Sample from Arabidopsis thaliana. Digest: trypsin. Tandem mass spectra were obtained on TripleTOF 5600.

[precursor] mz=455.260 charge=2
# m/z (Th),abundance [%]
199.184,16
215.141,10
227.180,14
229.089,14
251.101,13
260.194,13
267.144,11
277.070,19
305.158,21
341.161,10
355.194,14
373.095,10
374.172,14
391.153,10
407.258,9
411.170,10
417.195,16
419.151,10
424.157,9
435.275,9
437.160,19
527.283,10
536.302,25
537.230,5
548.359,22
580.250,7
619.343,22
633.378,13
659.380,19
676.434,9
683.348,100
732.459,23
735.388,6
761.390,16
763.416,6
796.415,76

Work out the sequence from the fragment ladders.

Precursor (2+) at m/z 455.260: neutral mass 908.505 Da.

For the y series, read from the C-terminus and start from water plus a proton (19.018):
y2 260.194: +241.176 = a mass that would fit K + L/I
y3 407.258: +147.064 = F
y4 536.302: +129.044 = E
y5 683.348: +147.046 = M(+15.99)
y6 796.415: +113.067 = L/I
MH+ exceeds the last y ion by 113.10, corresponding to L/I

The b ladder begins at 1.007 (a proton) and is read from the N-terminus:
b2 227.180: +226.173 = tentatively L/I + L/I
b? 763.416: +536.236 = an unresolved gap
Gap between the last b ion and the whole peptide (MH+, less water): 128.09 = K

Given the precursor mass, the b ion at 763.416 and the y ion at 260.194 break bonds that are 113.09 apart: L/I

Calculated mass 908.504 Da; matched peptide ILM(+15.99)EFLK. The mass differences alone cannot distinguish L from I.

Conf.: 98%
Assignments: 199.184 a2 | 227.180 b2 | 260.194 y2 | 407.258 y3 | 536.302 y4 | 537.230 int. LM(+15.99)EF | 619.343 y5-CH4SO | 683.348 y5 | 763.416 b6 | 796.415 y6